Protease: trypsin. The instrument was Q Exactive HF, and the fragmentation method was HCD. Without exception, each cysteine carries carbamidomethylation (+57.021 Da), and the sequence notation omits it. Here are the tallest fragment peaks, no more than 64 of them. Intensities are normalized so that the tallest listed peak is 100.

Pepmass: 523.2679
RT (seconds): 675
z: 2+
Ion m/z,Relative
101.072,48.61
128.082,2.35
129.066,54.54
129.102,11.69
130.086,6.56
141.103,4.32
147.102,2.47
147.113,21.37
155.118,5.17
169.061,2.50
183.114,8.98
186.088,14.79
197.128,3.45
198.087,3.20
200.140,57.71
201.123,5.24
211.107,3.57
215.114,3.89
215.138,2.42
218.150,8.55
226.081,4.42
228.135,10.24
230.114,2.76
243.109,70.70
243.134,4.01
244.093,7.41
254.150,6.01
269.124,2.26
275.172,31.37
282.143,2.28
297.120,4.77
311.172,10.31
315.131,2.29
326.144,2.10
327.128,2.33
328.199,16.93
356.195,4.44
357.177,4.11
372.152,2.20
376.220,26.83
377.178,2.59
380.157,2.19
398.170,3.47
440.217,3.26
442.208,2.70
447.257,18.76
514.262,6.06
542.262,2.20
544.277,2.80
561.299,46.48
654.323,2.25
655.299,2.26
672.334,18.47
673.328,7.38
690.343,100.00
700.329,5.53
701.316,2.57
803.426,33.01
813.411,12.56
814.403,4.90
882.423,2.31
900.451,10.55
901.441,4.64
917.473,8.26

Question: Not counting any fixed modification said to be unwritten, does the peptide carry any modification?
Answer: No, there is none to report.

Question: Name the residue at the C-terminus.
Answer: That is lysine (K).

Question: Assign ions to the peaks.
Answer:
101.072,a(2)
129.066,b(2)
129.102,y(1)-18
130.086,y(1)-17
147.113,y(1)
186.088,AN internal
200.140,y(2)-18
201.123,y(2)-17
215.114,a(3)
215.138,IE-28 internal
218.150,y(2)
226.081,b(3)-17
228.135,NI internal
230.114,ATG internal
243.109,b(3)
243.134,IE internal
244.093,EN internal
275.172,y(3)
297.120,ENA-18 internal
315.131,ENA internal
328.199,a(4)
356.195,b(4)
357.177,NIE internal
376.220,y(4)
447.257,y(5)
514.262,precursor-18(2+)
544.277,y(6)-17
561.299,y(6)
672.334,y(7)-18
690.343,y(7)
803.426,y(8)
900.451,y(9)-17
917.473,y(9)

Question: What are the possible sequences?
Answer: GANIENATGAK
Reliability: secure, 99%

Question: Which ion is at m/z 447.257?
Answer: The peak at m/z 447.257 comes from y(5), that is, the last 5 residues (ATGAK), charge 1+.

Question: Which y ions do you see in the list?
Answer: y1, y2, y3, y4, y5, y6, y7, y8 and y9.

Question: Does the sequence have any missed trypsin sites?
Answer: Zero.